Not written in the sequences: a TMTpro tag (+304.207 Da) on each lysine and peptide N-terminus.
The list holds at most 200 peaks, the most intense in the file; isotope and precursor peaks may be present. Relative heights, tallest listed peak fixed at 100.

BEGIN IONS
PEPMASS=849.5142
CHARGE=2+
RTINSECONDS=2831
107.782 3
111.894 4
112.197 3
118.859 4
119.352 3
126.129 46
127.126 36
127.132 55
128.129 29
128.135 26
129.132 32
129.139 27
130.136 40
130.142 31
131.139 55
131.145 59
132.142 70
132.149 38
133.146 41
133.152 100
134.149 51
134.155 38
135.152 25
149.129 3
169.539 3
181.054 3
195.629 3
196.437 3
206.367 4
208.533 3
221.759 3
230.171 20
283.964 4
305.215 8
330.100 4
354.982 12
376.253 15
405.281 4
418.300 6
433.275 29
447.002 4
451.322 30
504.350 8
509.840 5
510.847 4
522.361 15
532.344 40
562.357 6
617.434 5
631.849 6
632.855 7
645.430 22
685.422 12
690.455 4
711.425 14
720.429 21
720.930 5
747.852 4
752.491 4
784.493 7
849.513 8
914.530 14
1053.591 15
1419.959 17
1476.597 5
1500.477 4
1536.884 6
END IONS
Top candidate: AGVIGPDVYAK [near certain, 99%]
Modifications: only the fixed ones
Elemental formula: C66[13C]14H130N14[15N]4O21
Theoretical neutral mass: 1697.0009 Da
Error: +7.6 ppm
Matched intensity: 83%
Backbone bonds with an ion: 8 of 10
Source protein: Epiplakin (Eppk1, Q8R0W0)
Position in protein: 678-688
Stretches of unproven order: G5-D7
Ions assigned: reporter ion (126.129) | reporter ion (127.126) | reporter ion (127.132) | reporter ion (128.129) | reporter ion (128.135) | reporter ion (129.132) | reporter ion (129.139) | reporter ion (130.136) | reporter ion (130.142) | reporter ion (131.139) | reporter ion (131.145) | reporter ion (132.142) | reporter ion (132.149) | reporter ion (133.146) | reporter ion (133.152) | reporter ion (134.149) | reporter ion (134.155) | reporter ion (135.152) | whole tag (305.215) | b1 (376.253) | a2 (405.281) | b2 (433.275) | y1 (451.322) | a3 (504.350) | y2 (522.361) | b3 (532.344) | a4 (617.434) | b4 (645.430) | y3 (685.422) | y4 (784.493) | precursor 2+ (849.513) | b7 (914.530) | y7 (1053.591)

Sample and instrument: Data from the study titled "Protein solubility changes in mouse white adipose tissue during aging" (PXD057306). The sample was taken from Mus musculus. The sample: run type: fraction series; material: white adipose tissue; fraction: basic pH reverse phase fraction 34. Protein cleavage by trypsin. Note that the data were acquired on Q Exactive HF with HCD fragmentation.